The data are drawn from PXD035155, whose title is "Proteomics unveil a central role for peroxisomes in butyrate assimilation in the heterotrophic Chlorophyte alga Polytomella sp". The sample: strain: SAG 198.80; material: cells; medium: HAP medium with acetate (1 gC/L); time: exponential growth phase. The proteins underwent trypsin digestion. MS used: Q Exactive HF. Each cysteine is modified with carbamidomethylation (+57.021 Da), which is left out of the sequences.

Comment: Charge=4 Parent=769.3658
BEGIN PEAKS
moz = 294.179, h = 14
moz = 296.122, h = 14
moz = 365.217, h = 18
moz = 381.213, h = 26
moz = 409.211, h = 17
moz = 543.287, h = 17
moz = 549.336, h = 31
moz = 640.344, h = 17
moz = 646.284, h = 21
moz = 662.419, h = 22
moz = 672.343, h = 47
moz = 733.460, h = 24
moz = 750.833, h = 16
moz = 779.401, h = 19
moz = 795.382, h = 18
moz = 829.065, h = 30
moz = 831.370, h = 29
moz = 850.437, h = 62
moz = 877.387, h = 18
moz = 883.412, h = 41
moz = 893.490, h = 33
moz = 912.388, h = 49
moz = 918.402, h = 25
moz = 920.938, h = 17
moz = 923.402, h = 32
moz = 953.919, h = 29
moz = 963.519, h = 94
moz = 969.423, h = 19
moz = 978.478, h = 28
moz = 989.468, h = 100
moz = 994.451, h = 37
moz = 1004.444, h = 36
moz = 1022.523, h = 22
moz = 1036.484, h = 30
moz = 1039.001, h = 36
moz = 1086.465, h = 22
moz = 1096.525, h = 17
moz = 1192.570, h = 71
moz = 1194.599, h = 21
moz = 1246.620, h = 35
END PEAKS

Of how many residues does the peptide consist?
27 residues.

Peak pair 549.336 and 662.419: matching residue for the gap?
Gap of 113.083 observed, consistent with residue mass 113.084 for leucine or isoleucine (L/I).

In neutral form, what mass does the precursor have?
The neutral mass is 3073.434 Da, from (m/z − 1.00728) × 4.

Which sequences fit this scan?
EPSLYTGSYVHDRYPDATECAIAIAFK
Conf.: 99%
Alternative assignments: -

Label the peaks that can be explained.
y2+	294.179
y3+	365.217
y5+	549.336
y6+	662.419
y7+	733.460
y8+	893.490
y9+	1022.523
y11+	1194.599
y16++	920.938
y17++	989.468
y18++	1039.001
y21++	1192.570
y21+++	795.382
y22+++	829.065
b15++	883.412
b3-H2O+	296.122
b4-H2O+	409.211

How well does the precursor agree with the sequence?
By calculation the m/z is 769.3696, which means an error of -4.9 ppm.

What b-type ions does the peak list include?
b15.